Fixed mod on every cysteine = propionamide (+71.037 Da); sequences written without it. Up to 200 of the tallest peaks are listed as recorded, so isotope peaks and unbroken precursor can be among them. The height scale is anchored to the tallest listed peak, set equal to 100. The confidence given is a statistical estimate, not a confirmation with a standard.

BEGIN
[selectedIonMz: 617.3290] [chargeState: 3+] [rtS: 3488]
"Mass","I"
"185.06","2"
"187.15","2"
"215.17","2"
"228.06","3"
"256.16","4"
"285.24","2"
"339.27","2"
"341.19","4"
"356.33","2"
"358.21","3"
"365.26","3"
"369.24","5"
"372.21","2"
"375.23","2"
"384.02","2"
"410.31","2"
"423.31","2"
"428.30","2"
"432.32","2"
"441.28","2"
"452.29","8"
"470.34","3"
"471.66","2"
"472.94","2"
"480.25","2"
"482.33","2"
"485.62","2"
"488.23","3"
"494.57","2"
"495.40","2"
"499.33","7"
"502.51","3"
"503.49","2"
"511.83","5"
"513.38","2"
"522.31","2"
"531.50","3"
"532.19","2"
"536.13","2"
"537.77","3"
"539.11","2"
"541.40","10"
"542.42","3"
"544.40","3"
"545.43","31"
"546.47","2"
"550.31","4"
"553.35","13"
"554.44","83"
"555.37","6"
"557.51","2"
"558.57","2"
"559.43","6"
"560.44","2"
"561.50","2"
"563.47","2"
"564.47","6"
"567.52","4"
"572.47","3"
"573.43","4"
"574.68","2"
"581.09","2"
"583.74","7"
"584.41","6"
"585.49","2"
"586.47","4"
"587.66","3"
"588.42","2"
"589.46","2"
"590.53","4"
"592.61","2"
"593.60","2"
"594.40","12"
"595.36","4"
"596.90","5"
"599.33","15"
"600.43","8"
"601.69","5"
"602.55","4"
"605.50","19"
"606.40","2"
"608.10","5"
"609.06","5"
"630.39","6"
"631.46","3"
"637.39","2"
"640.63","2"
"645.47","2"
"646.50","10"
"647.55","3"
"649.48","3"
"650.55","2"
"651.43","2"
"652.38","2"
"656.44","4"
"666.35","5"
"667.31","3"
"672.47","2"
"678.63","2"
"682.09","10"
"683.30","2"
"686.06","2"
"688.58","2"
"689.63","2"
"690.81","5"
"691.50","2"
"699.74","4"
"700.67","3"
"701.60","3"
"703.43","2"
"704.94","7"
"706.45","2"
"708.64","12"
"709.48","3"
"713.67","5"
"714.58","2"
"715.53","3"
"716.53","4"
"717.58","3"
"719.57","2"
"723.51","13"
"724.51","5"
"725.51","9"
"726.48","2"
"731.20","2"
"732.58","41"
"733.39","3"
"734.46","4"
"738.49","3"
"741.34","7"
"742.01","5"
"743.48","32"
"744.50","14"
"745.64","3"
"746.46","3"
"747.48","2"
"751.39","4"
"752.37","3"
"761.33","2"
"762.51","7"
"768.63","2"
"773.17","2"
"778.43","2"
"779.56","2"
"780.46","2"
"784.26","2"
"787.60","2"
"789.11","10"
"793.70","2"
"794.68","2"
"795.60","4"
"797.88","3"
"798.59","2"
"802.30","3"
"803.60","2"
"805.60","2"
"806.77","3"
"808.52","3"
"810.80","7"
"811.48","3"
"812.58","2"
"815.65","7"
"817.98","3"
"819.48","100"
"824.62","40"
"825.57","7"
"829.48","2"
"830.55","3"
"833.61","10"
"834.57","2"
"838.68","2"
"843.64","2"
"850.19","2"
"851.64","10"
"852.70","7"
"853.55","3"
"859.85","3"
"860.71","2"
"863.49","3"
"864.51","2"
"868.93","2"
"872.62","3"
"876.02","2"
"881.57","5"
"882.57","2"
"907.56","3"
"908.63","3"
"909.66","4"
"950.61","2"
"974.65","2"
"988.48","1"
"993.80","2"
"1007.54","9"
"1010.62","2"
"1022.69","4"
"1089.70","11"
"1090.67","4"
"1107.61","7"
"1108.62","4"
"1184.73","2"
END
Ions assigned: 256.16 [b3], 365.26 [y3], 369.24 [b4], 470.34 [b5], 541.40 [b6], 542.42 [b6 isotope], 545.43 [y11-H2O++], 553.35 [y5], 554.44 [y11++], 594.40 [b7-H2O], 595.36 [b7-H2O isotope], 646.50 [y13-H2O++], 682.09 [y14-H2O++], 723.51 [y7], 724.51 [y7 isotope], 725.51 [b8-H2O], 726.48 [b8-H2O isotope], 732.58 [y15-H2O++], 743.48 [b8 or b16++], 789.11 [y16-H2O++], 824.62 [y8], 825.57 [y8 isotope], 833.61 [y17++], 881.57 [y9], 882.57 [y9 isotope], 1089.70 [y11-H2O], 1090.67 [y11-H2O isotope], 1107.61 [y11], 1108.62 [y11 isotope]
Best match: IAAITAAMPEGTGLTSFAK
Estimated confidence: almost certain
Mods: none; Formula: C82H136N20O26S; Calculated mass: 1848.9655 Da; Precursor mass error: -0.2 ppm; Share of listed intensity explained: 37%; Backbone bonds with an ion: 11 of 18; Order not shown by the fragments: I1-A2, A7-M8, P9-E10, G13-L14, T15-S16, F17-K19

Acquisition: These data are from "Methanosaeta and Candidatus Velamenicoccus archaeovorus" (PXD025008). Differential ultracentrifugation (10 000 S and 100 S), protein extraction, SDS-PAGE with 10 slices per lane, in-gel trypsin digestion, C18 ZipTip cleanup, Easy-nLC II nano-HPLC with LTQ Orbitrap Velos MS/MS. Sample conditions: run type: fraction series; organism: Methanosaeta and Candidatus Velamenicoccus archaeovorus (enrichment culture); material: cells; medium: methanogenic medium with limonene as carbon source; extract: 10 000 S pellet (10kS cells); fraction: gel slice 04. The peptides result from digestion with trypsin. Spectra from LTQ Orbitrap Velos, fragmentation method CID. MS2 resolution: low (0.5 m/z tolerance).